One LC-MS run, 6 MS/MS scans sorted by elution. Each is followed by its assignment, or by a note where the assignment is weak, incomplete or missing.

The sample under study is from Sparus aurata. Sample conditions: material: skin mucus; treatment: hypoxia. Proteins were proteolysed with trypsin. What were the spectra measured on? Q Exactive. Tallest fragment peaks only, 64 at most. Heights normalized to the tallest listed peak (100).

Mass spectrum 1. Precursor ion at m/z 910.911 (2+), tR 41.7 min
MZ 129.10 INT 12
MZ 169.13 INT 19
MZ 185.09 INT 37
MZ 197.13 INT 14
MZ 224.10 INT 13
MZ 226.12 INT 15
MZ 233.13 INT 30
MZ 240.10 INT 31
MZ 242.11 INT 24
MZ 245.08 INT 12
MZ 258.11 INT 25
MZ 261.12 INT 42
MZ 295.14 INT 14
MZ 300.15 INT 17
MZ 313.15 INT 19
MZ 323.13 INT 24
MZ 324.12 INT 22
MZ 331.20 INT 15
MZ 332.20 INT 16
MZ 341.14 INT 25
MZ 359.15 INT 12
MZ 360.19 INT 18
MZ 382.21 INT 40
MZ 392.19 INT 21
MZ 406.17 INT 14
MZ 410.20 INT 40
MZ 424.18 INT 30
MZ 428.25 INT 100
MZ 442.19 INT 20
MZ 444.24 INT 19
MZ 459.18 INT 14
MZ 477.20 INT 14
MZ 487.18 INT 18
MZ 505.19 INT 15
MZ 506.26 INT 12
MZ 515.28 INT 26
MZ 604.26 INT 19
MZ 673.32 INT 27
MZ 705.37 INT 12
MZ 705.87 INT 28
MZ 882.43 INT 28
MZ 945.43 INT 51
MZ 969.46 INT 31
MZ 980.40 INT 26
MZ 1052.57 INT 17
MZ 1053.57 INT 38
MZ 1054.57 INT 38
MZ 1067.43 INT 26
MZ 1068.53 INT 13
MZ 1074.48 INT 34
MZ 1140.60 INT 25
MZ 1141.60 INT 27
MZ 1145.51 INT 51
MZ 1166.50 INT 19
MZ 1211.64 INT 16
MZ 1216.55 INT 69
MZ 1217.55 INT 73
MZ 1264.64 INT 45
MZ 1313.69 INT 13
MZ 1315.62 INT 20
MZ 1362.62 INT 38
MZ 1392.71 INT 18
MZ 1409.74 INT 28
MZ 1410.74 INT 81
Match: EDPYVAAEGNTPEQGSR isolated at M+1
Posterior probability: 0.90
Alternative assignments: none close
Bond coverage: 7 of 16; Species: Sparus aurata
Fragment matches: 1217.55 = y12 M+1, 1216.55 = y12, 1145.51 = y11, 945.43 = y9, 1074.48 = y10, 673.32 = y6, 324.12 = b3-H2O, 1315.62 = y13, 604.26 = b5, 487.18 = b4-H2O, 505.19 = b4, 477.20 = a4, 245.08 = b2

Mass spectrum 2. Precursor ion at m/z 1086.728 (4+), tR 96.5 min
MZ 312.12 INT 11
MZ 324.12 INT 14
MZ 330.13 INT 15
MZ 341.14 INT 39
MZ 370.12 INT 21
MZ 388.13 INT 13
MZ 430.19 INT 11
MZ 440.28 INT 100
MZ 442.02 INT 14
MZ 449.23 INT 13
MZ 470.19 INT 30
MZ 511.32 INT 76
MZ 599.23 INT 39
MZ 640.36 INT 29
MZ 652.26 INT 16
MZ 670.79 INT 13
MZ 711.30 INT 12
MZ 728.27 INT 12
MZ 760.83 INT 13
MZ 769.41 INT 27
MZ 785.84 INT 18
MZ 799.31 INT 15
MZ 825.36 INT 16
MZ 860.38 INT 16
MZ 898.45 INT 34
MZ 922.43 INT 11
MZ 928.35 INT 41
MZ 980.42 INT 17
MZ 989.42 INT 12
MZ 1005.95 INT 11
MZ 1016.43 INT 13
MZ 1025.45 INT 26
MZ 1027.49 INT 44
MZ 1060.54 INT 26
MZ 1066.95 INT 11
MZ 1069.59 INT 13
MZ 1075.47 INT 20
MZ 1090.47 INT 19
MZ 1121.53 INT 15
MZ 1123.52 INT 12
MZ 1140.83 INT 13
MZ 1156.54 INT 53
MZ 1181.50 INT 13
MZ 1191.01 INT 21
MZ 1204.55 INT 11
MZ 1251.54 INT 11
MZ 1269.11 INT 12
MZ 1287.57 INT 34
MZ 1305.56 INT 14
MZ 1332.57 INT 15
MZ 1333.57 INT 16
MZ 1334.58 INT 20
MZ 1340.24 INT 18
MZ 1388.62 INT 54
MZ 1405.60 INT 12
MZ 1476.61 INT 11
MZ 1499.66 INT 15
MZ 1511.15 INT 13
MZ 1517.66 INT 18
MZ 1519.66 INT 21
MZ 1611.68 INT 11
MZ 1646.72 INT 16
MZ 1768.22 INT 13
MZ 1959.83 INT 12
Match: EAEPNEEEP[+15.9949]GGGDRGPEVQATTEETAQETMEEEEEAPVPK isolated at M+2
Posterior probability: 0.80
Alternative assignments: EAEPNEEEPGGGDRGP[+15.9949]EVQATTEETAQETMEEEEEAPVPK isolated at M+2, 0.05; none of these, 0.15
Too few site-determining ions to place the modification firmly.
Species: Sparus aurata
Fragment matches (best match): 440.28 = y4, 511.32 = y5, 1388.62 = y12, 1156.54 = y10, 1027.49 = y9, 928.35 = b8, 341.14 = internal EPN, 599.23 = internal PNEEE, 898.45 = y8, 1287.57 = y11, 470.19 = internal EPNE, 640.36 = y6, 769.41 = y7, 370.12 = internal EEE-H2O, 1517.66 = y13, 652.26 = b6-H2O, 799.31 = b7, 330.13 = b3, 1499.66 = y13-H2O, 388.13 = internal EEE, 430.19 = internal ETAQ, 312.12 = b3-H2O

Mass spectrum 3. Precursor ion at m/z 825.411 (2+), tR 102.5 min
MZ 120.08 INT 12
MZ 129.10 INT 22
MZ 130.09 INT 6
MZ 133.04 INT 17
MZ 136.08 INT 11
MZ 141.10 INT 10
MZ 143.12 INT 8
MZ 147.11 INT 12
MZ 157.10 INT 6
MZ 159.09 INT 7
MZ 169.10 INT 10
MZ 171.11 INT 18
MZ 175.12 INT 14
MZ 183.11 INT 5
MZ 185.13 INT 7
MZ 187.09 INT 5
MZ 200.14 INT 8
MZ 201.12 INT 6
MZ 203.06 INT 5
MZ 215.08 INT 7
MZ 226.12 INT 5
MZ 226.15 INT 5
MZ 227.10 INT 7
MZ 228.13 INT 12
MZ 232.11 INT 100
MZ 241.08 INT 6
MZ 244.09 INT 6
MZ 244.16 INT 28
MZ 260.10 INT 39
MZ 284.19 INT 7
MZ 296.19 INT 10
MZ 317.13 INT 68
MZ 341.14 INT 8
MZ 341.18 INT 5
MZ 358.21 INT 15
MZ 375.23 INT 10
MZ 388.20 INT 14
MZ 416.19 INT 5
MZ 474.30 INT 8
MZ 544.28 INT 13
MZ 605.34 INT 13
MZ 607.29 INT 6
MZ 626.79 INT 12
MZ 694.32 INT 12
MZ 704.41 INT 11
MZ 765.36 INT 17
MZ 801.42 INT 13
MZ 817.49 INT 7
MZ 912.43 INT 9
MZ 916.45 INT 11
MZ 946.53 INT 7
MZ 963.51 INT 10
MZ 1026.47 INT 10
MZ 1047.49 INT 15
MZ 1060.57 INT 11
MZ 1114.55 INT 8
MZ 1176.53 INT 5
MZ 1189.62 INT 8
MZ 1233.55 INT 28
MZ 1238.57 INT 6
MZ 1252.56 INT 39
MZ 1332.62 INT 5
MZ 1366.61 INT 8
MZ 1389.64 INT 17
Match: VAINPENFASGFNNR
Posterior probability: 0.90
Alternative assignments: none close
Bond coverage: 9 of 14; Species: Sparus aurata
Fragment matches: 1252.56 = y11, 171.11 = b2, 765.36 = y7, 175.12 = y1, 120.08 = immonium F, 694.32 = y6, 626.79 = y11^2+, 1026.47 = y9, 912.43 = y8, 1366.61 = y12, 143.12 = a2, 284.19 = b3, 607.29 = y5

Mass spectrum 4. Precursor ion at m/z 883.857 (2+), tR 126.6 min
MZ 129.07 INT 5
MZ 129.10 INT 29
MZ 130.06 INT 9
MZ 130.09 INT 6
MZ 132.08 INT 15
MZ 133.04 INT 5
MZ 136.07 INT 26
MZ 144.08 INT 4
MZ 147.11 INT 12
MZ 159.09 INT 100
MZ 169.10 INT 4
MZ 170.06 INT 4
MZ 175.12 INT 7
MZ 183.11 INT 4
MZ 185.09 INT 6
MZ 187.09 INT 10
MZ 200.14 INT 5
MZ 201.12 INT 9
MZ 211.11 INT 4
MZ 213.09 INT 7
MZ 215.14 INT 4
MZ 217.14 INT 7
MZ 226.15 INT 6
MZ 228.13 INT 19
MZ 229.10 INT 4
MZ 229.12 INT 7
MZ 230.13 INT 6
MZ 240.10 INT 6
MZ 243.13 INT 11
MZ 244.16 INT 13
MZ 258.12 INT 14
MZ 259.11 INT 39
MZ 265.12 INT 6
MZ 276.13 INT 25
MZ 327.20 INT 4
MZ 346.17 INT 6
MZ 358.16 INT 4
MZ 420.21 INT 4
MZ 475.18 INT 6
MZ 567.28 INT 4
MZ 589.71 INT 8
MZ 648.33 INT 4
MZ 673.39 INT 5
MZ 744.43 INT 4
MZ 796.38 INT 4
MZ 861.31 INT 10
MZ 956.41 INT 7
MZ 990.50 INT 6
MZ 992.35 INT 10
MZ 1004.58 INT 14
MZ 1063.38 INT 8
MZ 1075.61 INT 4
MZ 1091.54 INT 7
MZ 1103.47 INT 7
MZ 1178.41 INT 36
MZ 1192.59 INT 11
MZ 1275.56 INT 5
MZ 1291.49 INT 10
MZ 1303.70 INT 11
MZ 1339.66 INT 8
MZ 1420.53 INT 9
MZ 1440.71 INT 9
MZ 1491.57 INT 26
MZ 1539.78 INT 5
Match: KEEDEDDMADLEAWA
Posterior probability: 0.99
Alternative assignments: none close
Bond coverage: 7 of 14; Species: Sparus aurata
Fragment matches: 159.09 = immonium W, 1178.41 = b10, 1491.57 = b13, 276.13 = y2, 258.12 = y2-H2O, 1291.49 = b11, 861.31 = b7, 992.35 = b8, 1420.53 = b12, 1063.38 = b9, 589.71 = b10^2+, 358.16 = internal DLE

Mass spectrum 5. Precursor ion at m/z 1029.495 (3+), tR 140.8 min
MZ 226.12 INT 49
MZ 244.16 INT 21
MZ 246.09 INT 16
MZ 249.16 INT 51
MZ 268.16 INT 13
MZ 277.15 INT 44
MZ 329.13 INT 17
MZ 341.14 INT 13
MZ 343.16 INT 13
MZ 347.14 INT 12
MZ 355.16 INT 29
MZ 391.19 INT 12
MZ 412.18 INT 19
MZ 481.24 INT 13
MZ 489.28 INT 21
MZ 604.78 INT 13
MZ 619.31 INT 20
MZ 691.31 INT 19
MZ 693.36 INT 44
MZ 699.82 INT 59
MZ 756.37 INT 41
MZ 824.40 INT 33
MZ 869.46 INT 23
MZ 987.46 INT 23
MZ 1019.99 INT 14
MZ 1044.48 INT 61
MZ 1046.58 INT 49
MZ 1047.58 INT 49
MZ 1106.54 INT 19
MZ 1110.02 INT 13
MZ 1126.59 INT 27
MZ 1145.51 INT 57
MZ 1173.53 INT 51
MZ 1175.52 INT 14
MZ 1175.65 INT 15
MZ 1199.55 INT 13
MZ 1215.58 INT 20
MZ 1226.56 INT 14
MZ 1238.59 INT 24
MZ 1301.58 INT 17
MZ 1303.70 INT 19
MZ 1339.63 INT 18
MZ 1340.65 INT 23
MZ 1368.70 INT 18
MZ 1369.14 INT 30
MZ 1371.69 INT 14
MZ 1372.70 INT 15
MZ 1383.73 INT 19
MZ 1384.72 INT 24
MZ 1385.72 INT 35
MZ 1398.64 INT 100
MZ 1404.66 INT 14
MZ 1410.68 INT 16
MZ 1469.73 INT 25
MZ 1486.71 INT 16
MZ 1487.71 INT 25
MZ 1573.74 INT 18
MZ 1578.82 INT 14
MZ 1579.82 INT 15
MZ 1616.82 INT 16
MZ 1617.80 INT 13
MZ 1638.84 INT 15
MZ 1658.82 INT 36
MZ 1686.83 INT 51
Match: YLAPQDLRELGDDSLPQEGYMGFSVGAR isolated at M+2
Posterior probability: 0.90
Alternative assignments: none close
Bond coverage: 13 of 27; Species: Sparus aurata
Fragment matches: 1398.64 = y13, 1044.48 = y10, 699.82 = y13^2+, 249.16 = a2, 1173.53 = y11, 1686.83 = b15, 226.12 = internal PQ, 277.15 = b2, 693.36 = y7, 1658.82 = a15, 824.40 = y8, 1369.14 = y25^2+, 355.16 = internal PQE, 1487.71 = b13 M+1, 987.46 = y9, 489.28 = y5, 619.31 = y6-NH3, 412.18 = internal APQD, 691.31 = y13-NH3^2+, 1573.74 = b14, 1301.58 = y12, 1486.71 = b13, 1372.70 = b12 M+1, 1371.69 = b12, 1404.66 = y26^2+, 341.14 = internal PQD, 391.19 = internal GFSV

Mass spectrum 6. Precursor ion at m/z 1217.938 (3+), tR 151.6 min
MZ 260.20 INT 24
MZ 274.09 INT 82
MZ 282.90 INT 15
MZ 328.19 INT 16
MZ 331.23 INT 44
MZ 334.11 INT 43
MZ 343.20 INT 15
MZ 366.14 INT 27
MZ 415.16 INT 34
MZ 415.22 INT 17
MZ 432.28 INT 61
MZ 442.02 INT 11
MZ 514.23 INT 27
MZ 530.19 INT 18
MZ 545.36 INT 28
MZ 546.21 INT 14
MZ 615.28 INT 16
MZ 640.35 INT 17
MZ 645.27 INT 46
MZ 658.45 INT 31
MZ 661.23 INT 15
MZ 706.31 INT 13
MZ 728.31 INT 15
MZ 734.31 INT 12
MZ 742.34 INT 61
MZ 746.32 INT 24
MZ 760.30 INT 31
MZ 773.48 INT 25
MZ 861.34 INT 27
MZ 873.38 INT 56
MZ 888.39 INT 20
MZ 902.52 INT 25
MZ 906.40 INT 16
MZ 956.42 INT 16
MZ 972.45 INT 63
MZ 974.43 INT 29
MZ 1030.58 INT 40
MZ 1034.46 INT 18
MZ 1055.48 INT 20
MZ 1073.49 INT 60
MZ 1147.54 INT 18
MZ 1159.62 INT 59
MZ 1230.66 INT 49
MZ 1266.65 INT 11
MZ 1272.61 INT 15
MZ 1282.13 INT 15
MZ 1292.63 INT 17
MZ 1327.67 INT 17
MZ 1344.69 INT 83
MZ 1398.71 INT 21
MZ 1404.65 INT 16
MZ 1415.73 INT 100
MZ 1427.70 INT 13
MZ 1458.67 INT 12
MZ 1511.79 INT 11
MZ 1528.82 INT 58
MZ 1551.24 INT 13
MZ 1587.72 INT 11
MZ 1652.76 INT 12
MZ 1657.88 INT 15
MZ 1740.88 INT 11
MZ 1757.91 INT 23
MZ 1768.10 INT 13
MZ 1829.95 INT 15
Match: LVDPMGEMVTP[+15.9949]TWEGYATQLANAEQEDLLTALK isolated at M+1
Posterior probability: 0.55
Alternative assignments: LVDPMGEMVTPTW[+15.9949]EGYATQLANAEQEDLLTALK isolated at M+1, 0.35
Too few site-determining ions to place the modification firmly.
Species: Sparus aurata
Fragment matches (best match): 1415.73 = y13, 1344.69 = y12, 972.45 = b9, 742.34 = b7, 432.28 = y4, 1073.49 = b10, 1159.62 = y10, 1528.82 = y14, 873.38 = b8, 1230.66 = y11, 645.27 = internal PMGEMV, 331.23 = y3, 1030.58 = y9, 415.16 = internal PMGE, 658.45 = y6, 545.36 = y5, 902.52 = y8, 773.48 = y7, 260.20 = y2, 1757.91 = y16, 1398.71 = y13-NH3, 1055.48 = b10-H2O, 415.22 = internal VTP[+15.9949]T, 1327.67 = y12-NH3, 328.19 = b3, 343.20 = internal TQL, 546.21 = internal PMGEM, 1511.79 = y14-NH3, 1740.88 = y16-NH3